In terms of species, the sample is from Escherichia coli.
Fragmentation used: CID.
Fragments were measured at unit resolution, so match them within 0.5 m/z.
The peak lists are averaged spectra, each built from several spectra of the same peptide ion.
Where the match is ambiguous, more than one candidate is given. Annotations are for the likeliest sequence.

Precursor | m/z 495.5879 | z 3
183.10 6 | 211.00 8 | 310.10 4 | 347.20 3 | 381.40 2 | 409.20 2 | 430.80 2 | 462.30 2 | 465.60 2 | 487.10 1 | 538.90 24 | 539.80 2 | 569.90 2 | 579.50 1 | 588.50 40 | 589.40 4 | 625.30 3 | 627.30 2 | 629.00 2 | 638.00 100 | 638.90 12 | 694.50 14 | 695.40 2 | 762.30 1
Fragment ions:
| m/z | ion |
|---|---|
| 183.10 | a2+ |
| 211.00 | b2+ |
| 310.10 | b3+ |
| 347.20 | y3+ |
| 538.90 | y9++ |
| 588.50 | y10++ |
| 625.30 | y5+ |
| 638.00 | y11++ |
| 694.50 | y12++ |
| 762.30 | y6+ |
ID: PLVVGQEHYDTAR
How sure: confident
Modifications: none | Backbone bonds with an ion: 7 of 12 | Species: Escherichia coli | Residues whose order the peaks leave open: G5-E7, Y9-D10, T11-R13